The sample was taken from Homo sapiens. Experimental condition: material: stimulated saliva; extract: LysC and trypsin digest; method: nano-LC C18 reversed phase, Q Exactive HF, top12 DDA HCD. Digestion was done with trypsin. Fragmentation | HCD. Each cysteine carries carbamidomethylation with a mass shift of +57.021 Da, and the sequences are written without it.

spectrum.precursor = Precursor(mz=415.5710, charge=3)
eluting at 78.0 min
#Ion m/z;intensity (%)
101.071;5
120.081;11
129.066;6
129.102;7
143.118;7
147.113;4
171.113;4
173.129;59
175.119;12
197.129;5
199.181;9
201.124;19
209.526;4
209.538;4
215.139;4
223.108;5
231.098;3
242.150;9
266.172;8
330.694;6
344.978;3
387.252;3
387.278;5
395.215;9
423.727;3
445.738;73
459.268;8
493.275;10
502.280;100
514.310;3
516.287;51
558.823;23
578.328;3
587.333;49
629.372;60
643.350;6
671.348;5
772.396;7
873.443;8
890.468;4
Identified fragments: {"502.280": "y8++", "445.738": "y7++", "587.333": "y10++", "558.823": "y9++", "175.119": "y1", "493.275": "y8-H2O++", "242.150": "b3", "395.215": "y6++", "266.172": "y4++", "873.443": "y7-NH3", "143.118": "int(GL-CO)", "772.396": "y6-NH3", "129.066": "b2", "330.694": "y5++", "643.350": "y5-NH3", "197.129": "int(LT-H2O)", "101.071": "a2", "171.113": "int(GL)", "215.139": "int(LT)", "890.468": "y7", "578.328": "y10-H2O++", "514.310": "y4-NH3", "231.098": "int(TE)"}
Possible identities:
1) AGLLTEEIRSR - very high, 99%
Modifications: none | Elemental formula: C52H93N17O18 | Theoretical neutral mass: 1243.6884 Da | Error: +2.2 ppm | Share of listed intensity explained: 58% | Order taken from the database: I8-S10